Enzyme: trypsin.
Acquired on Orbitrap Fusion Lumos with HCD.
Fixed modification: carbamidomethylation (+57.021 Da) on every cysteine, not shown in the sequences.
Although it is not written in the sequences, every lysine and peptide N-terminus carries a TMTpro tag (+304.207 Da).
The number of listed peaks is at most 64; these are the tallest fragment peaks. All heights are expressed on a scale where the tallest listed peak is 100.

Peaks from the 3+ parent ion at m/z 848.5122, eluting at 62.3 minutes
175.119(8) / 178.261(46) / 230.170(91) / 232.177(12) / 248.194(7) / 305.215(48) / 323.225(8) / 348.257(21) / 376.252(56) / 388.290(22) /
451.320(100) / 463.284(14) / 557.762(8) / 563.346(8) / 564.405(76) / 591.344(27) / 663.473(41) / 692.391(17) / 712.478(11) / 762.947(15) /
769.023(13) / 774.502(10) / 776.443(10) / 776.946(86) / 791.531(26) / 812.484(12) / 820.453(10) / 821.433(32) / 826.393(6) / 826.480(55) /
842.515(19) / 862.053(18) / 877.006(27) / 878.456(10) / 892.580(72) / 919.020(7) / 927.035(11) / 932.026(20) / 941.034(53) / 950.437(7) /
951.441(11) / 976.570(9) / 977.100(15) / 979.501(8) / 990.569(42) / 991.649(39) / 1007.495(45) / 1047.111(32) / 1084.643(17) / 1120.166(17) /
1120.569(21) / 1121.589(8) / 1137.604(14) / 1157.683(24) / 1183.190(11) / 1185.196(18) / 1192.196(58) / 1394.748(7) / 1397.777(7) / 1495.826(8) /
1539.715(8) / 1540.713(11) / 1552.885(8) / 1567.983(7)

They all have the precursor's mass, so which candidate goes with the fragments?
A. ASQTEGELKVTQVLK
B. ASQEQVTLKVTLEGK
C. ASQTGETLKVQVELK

Answer: A
Match counts for b and y ions: 25 for A, 7 for B and 14 for C.

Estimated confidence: 99%
Fragment annotation: 451.320 y_1 | 564.405 y_2 | 663.473 y_3 | 791.531 y_4 | 892.580 y_5 | 991.649 y_6 | 712.478 y_7^2 | 769.023 y_8^2 | 862.053 y_10^2 | 977.100 y_12^2 | 1084.643 y_14^2 | 376.252 b_1 | 463.284 b_2 | 591.344 b_3 | 692.391 b_4 | 821.433 b_5 | 878.456 b_6 | 1007.495 b_7 | 1552.885 b_9 | 776.946 b_9^2 | 826.480 b_10^2 | 877.006 b_11^2 | 941.034 b_12^2 | 990.569 b_13^2 | 1047.111 b_14^2 | 774.502 y_4-17 | 932.026 b_12-18^2 | 348.257 a_1 | 563.346 a_3 | 979.501 a_7 | 842.515 parent-18^3 | 305.215 cleaved tag